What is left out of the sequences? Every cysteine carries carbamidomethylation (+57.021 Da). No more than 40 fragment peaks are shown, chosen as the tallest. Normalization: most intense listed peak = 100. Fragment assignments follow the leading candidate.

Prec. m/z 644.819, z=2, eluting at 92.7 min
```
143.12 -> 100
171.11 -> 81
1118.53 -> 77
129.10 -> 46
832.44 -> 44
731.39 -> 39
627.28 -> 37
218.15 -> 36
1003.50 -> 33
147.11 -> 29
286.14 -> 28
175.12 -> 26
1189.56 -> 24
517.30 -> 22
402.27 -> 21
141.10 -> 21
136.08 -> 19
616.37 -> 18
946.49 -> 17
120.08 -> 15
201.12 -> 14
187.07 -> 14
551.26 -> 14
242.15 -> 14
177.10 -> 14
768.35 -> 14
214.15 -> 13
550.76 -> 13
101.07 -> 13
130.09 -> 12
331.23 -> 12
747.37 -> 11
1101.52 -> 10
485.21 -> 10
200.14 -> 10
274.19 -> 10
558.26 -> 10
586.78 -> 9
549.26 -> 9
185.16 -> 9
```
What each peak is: 129.10 [y1-H2O], 130.09 [y1-NH3], 143.12 [a2], 147.11 [y1], 171.11 [b2], 187.07 [int(AD)], 200.14 [y2-H2O], 201.12 [y2-NH3], 218.15 [y2], 286.14 [b3], 331.23 [y3], 402.27 [y4], 517.30 [y5], 550.76 [y11-H2O(2+)], 551.26 [y11-NH3(2+)], 586.78 [y12-NH3(2+)], 616.37 [y6], 731.39 [y7], 832.44 [y8], 946.49 [y9], 1003.50 [y10], 1118.53 [y11], 1189.56 [y12]
Rank 1: VADGNTDVDAIAK
Assignment confidence: 99%
Mods: none; Formula: C53H89N15O22; Share of listed intensity explained: 74%; Peptide ends: one end was not made by the enzyme; Order taken from the database: none

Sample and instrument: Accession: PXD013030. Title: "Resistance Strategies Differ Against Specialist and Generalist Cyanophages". Recorded for this sample: organism: Synechococcus; treatment: cyanophage infection. The proteins underwent trypsin digestion. Fragmentation was carried out by HCD, with Q Exactive as the instrument.